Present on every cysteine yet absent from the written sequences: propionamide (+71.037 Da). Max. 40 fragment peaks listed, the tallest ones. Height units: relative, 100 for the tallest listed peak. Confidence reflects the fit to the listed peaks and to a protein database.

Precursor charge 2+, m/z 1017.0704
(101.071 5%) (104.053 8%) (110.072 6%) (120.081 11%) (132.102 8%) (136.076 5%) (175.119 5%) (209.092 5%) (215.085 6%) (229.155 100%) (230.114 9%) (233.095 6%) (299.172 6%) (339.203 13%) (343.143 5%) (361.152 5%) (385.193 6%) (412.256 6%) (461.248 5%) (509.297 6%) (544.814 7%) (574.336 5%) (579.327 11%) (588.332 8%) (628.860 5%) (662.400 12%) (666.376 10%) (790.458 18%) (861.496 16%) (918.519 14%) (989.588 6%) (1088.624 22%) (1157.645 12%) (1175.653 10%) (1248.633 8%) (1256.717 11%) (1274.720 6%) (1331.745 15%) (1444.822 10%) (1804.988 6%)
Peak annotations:
101.071,imm. Q
104.053,imm. M
110.072,imm. H
132.102,y1
215.085,internal MT-H2O
229.155,y2
230.114,internal TQ
233.095,internal MT
299.172,b3
339.203,y3-H2O
343.143,internal MTQ-H2O
361.152,internal MTQ
412.256,b4
509.297,b10++
544.814,b11++
579.327,b12-H2O++
588.332,b12++
628.860,b13-H2O++
662.400,b6
666.376,b14++
790.458,b7
861.496,b8
918.519,b9
1088.624,b11
1157.645,b12-H2O
1175.653,b12
1256.717,b13-H2O
1274.720,b13
1331.745,b14
1444.822,b15
1804.988,b18
Proposed sequence: ALNILHQAGVASVGLMTQPI
Estimated probability: 99%
Modified residues: none | Bond coverage: 14 of 19 | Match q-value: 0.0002 | Residues whose order the peaks leave open: A1-N3, L5-H6, M16-Q18

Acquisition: The peptides come from proteins digested with trypsin. Acquisition instrument: Q Exactive.